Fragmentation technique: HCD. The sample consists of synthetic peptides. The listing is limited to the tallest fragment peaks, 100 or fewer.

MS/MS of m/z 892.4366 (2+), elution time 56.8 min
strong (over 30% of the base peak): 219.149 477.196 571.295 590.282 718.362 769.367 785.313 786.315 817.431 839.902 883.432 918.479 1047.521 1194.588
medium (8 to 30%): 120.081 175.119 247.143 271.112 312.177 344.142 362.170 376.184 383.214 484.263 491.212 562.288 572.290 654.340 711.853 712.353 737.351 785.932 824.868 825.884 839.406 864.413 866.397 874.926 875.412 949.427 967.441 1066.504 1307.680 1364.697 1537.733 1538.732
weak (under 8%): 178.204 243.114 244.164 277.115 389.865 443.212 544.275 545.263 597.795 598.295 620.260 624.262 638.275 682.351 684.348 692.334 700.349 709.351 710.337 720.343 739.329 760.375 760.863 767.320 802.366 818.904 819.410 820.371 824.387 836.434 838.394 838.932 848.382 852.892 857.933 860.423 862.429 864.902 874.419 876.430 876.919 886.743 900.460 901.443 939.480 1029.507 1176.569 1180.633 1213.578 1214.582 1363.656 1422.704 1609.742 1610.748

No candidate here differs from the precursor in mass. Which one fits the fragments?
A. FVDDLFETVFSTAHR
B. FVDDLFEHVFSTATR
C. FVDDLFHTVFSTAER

Final answer: A, FVDDLFETVFSTAHR.

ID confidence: 0.99
Explained peaks: {"immonium F": 120.081, "y1": 175.119, "a2": 219.149, "b2": 247.143, "y2": 312.177, "int(DDL)": 344.142, "b3": 362.170, "int(DLF)": 376.184, "y3": 383.214, "int(VDDL)": 443.212, "b4": 477.196, "y4": 484.263, "int(DDLF)": 491.212, "a5": 562.288, "y5": 571.295, "b5": 590.282, "y10++": 597.795, "y10++ isotope": 598.295, "y11++": 654.340, "y6-H2O": 700.349, "a6": 709.351, "y12++": 711.853, "y12++ isotope": 712.353, "y6": 718.362, "b6": 737.351, "y13++": 769.367, "y7": 817.431, "y14++": 818.904, "y14++ isotope": 819.410, "a7": 838.394, "b7-H2O": 848.382, "b7": 866.397, "p-H2O++": 883.432, "y8-H2O": 900.460, "y8-NH3": 901.443, "y8": 918.479, "b8-H2O": 949.427, "b8": 967.441, "y9-H2O": 1029.507, "y9": 1047.521, "b9": 1066.504, "y10-H2O": 1176.569, "y10": 1194.588, "b10": 1213.578, "b10 isotope": 1214.582, "y11": 1307.680, "y12": 1422.704, "y13": 1537.733, "y13 isotope": 1538.732, "b14": 1609.742, "b14 isotope": 1610.748}